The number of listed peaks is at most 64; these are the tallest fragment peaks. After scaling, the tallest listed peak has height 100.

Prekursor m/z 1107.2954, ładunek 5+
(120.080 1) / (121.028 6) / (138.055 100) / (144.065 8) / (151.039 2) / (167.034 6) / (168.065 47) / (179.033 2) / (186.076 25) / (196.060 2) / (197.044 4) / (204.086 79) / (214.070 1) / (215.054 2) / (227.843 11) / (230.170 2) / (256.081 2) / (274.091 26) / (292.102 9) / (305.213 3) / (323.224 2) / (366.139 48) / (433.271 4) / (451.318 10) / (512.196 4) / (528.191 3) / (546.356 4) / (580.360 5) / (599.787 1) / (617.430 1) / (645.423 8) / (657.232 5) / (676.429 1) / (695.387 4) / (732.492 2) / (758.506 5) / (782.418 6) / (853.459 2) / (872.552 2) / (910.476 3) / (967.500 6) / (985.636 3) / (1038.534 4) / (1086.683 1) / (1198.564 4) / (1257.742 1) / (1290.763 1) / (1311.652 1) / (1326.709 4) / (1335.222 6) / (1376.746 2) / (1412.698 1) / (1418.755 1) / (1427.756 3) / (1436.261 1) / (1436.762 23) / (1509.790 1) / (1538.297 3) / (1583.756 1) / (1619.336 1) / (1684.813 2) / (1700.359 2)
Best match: [TMTpro]-QLVLNLTGNTLC[Carbamidomethyl]AGGASDEK[TMTpro], glycosylated (about 2862 Da of glycan, composition uncertain), taking the precursor as the M+1 isotope peak
Probability: 90%
Precursor neutral mass: 5531.441 Da
Matched peaks: ox HexNAc fragment = 138.055; ox HexNAc = 204.086; ox HexHexNAc = 366.139; ox HexNAc-2H2O = 168.065; ox NeuAc-H2O = 274.091; ox HexNAc-H2O = 186.076; Y1^2 = 1436.762; y1 = 451.318; ox NeuAc = 292.102; ox HexNAc fragment = 144.065; b3 = 645.423; Y0^2 = 1335.222; y4 = 782.418; y7 = 967.500; y2 = 580.360; b4 = 758.506; ox HexHexNAcNeuAc = 657.232; y9 = 1198.564; b2 = 546.356; b1 = 433.271; y8 = 1038.534; y3 = 695.387; ox HexHexNAcFuc = 512.196; ox Hex2HexNAc = 528.191; y6 = 910.476; intact tag = 305.213; b6 = 985.636; Y2^2 = 1538.297; b5 = 872.552; Y4^2 = 1700.359; y14 = 1684.813; y5 = 853.459; y11 = 1412.698; Y1+Fuc^2 = 1509.790; Y3^2 = 1619.336; y10 = 1311.652; y9^2 = 599.787; y13 = 1583.756; b7 = 1086.683; b9 = 1257.742; a3 = 617.430

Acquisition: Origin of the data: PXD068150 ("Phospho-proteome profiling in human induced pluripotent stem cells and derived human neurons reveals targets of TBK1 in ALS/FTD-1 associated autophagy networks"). This one is from Homo sapiens. Sample details: method: TMTpro 18-plex, Orbitrap HCD MS2. The digestion used trypsin. Acquired with HCD fragmentation.